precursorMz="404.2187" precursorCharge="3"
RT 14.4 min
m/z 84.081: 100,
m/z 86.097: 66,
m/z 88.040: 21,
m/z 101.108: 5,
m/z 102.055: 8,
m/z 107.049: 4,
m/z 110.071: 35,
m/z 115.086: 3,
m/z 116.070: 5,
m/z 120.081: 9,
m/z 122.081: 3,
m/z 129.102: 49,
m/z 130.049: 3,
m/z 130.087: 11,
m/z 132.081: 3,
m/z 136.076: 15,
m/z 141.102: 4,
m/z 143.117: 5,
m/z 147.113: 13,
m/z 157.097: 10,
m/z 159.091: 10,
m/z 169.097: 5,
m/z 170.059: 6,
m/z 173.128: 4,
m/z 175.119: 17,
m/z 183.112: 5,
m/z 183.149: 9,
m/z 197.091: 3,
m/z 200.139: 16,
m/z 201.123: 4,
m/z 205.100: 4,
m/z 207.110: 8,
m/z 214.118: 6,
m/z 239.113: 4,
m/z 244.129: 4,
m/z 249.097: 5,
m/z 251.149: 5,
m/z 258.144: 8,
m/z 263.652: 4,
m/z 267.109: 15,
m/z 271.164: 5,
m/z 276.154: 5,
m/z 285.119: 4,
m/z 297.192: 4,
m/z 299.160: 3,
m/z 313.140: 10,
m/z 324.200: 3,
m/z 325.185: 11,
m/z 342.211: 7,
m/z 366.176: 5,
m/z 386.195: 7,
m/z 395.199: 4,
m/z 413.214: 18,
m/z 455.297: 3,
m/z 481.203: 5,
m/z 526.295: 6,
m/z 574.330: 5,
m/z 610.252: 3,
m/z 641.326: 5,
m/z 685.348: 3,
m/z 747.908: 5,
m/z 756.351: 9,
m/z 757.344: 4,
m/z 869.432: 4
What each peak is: 147.113 is y1, 276.154 is y2, 413.214 is y3, 207.110 is y3++, 526.295 is y4, 263.652 is y4++, 641.326 is y5, 756.351 is y6, 869.432 is y7, 342.211 is b3, 455.297 is b4, 685.348 is b6, 129.102 is y1-H2O, 130.087 is y1-NH3, 258.144 is y2-H2O, 395.199 is y3-H2O, 324.200 is b3-H2O, 325.185 is b3-NH3, 101.108 is a1, 366.176 is int(DLH), 481.203 is int(DDLH), 84.081 is K-NH3 immonium, 86.097 is L/I immonium, 88.040 is D immonium, 102.055 is E immonium, 110.071 is H immonium
Proposed peptide: KVNIDDLHEK [high, 99%]
Chemical formula: C52H87N15O18; Calculated monoisotopic mass: 1209.6354 Da; Error: -0.9 ppm; Share of listed intensity explained: 63%; Cleavages seen: 7 of 9; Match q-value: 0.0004; Protein's organism: Plasmodium falciparum; Order not fixed by the main ion series: K1-N3

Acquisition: Sample: Plasmodium falciparum 3D7. The study characterises Cullin-RING E3 ubiquitin ligases of the malaria parasite Plasmodium falciparum. Digestion protease: trypsin. The spectra come from Q Exactive HF, and fragmentation was by HCD.